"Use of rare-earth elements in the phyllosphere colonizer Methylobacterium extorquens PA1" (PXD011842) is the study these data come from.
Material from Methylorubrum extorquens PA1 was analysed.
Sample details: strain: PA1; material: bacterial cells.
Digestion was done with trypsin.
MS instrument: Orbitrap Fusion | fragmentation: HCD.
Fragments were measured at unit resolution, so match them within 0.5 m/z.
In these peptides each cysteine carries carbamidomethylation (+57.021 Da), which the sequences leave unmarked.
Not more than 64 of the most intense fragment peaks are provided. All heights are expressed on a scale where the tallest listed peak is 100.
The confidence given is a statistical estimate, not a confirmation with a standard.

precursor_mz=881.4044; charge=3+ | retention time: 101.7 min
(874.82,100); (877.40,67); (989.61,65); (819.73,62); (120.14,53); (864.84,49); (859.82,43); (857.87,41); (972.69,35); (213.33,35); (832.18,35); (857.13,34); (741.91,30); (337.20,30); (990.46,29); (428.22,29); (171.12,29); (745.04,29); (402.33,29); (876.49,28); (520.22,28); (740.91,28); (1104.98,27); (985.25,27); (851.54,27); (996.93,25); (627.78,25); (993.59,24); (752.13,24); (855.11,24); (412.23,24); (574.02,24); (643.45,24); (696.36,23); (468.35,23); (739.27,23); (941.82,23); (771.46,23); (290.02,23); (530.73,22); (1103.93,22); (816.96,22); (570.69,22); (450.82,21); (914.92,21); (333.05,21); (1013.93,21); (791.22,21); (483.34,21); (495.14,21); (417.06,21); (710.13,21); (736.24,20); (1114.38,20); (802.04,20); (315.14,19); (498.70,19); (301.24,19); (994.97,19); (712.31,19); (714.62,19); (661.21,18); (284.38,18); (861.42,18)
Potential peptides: unknown
Measured neutral mass: 2641.191 Da